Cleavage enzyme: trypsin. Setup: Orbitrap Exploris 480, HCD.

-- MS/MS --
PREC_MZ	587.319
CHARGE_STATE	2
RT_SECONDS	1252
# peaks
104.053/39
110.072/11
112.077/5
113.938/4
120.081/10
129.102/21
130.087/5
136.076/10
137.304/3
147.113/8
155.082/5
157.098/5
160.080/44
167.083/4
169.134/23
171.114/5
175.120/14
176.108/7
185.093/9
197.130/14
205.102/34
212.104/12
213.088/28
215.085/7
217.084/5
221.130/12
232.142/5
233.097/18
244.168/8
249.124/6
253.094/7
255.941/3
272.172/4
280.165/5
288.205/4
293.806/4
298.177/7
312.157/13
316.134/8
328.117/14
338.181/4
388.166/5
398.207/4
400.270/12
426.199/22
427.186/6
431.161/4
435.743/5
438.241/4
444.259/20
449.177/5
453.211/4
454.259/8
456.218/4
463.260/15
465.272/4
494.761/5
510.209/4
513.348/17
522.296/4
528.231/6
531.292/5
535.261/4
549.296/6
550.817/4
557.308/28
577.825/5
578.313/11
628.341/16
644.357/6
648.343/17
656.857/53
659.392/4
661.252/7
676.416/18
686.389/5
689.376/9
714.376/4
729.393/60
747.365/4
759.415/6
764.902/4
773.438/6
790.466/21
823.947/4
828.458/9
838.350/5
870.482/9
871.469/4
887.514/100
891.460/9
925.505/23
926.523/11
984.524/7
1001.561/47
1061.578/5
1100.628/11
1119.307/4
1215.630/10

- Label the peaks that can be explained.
  120.081  Imm-F
175.120  y1
221.130  a2
232.142  y2
249.124  b2
454.259  y9-18^2
463.260  y9^2
557.308  y5
578.313  precursor-18^2
628.341  y6
686.389  a7
714.376  b7
729.393  y7
828.458  y8
925.505  y9

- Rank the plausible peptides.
  FTPVTAPVEGR - almost certain

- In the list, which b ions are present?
  b2 and b7.

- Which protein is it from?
  Bacillopeptidase F (SAMN02745219_03208, A0A1M6LPT4, Desulfofundulus thermosubterraneus), residues 183 to 193.

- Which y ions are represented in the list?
  y1, y2, y5, y6, y7, y8 and y9.